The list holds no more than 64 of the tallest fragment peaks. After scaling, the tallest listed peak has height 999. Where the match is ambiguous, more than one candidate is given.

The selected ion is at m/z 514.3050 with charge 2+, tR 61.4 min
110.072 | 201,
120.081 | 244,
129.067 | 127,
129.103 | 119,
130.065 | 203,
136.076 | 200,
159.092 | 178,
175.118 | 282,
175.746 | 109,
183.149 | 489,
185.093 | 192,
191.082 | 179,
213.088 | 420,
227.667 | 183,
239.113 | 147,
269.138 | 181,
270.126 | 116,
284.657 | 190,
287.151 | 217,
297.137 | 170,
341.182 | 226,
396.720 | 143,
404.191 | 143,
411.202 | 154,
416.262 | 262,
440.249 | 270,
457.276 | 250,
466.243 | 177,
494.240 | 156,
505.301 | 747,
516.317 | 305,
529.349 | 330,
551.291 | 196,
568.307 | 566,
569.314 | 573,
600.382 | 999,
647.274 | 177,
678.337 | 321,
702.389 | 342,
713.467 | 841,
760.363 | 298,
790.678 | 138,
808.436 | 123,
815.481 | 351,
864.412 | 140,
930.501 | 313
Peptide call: QWIALLQR
Confidence: 98%
Chemical formula: C48H78N14O11 | Monoisotopic mass: 1026.5974 Da | Error: -1.9 ppm | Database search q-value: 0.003 | Organism: Homo sapiens | Order not shown by the fragments: Q1-W2, L6-Q7
Interpreted peaks:
110.072 | 201 unassigned,
120.081 | 244 unassigned,
129.067 | 127 unassigned,
129.103 | 119 unassigned,
130.065 | 203 unassigned,
136.076 | 200 unassigned,
159.092 | 178 imm(W),
175.118 | 282 y1,
175.746 | 109 unassigned,
183.149 | 489 unassigned,
185.093 | 192 unassigned,
191.082 | 179 unassigned,
213.088 | 420 unassigned,
227.667 | 183 unassigned,
239.113 | 147 unassigned,
269.138 | 181 unassigned,
270.126 | 116 unassigned,
284.657 | 190 unassigned,
287.151 | 217 a2,
297.137 | 170 b2-H2O,
341.182 | 226 unassigned,
396.720 | 143 unassigned,
404.191 | 143 unassigned,
411.202 | 154 b3-NH3,
416.262 | 262 y3,
440.249 | 270 unassigned,
457.276 | 250 unassigned,
466.243 | 177 unassigned,
494.240 | 156 unassigned,
505.301 | 747 prec-H2O 2+,
516.317 | 305 unassigned,
529.349 | 330 y4,
551.291 | 196 unassigned,
568.307 | 566 unassigned,
569.314 | 573 unassigned,
600.382 | 999 y5,
647.274 | 177 unassigned,
678.337 | 321 unassigned,
702.389 | 342 unassigned,
713.467 | 841 y6,
760.363 | 298 unassigned,
790.678 | 138 unassigned,
808.436 | 123 unassigned,
815.481 | 351 unassigned,
864.412 | 140 unassigned,
930.501 | 313 unassigned

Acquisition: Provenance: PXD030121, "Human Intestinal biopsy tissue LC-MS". The sample material stems from Homo sapiens. Conditions of this sample: material: colon biopsy tissue; clinical group: severe ulcerative colitis; treatment: none (no infliximab history). Digestion enzyme: trypsin. Run on Orbitrap Exploris 480, fragmented with HCD.